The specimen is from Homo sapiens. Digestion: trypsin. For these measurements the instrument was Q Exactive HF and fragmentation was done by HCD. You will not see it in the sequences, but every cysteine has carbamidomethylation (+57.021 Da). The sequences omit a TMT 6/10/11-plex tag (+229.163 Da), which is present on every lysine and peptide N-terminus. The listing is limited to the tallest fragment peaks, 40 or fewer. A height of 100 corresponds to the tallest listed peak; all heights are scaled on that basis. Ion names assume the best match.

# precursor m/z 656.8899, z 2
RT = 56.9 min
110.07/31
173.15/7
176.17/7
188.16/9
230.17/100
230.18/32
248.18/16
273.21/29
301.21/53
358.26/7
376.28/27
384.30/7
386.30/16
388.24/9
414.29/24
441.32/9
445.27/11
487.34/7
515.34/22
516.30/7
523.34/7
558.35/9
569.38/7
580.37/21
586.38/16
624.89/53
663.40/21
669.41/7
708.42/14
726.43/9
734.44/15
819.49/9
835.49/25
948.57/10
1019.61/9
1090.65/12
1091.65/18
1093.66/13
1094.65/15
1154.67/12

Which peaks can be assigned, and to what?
{"y1 +K": 376.28, "y2 +F": 523.34, "y3 +G": 580.37, "b1 +A": 301.21, "b2 +I": 414.29, "b3 +T": 515.34, "b4 +A": 586.38, "y1-H2O": 358.26, "y4-CH4SO": 663.40, "y5-CH4SO": 734.44, "y6-CH4SO": 835.49, "y7-CH4SO": 948.57, "b5-CH4SO": 669.41, "b6-CH4SO": 726.43, "a1": 273.21, "a2": 386.30, "a3": 487.34, "parent-CH4SO 2+": 624.89, "intact tag": 230.17}

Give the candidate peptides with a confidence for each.
AITAM[+15.9949]GFK
Assignment confidence: secure, 99%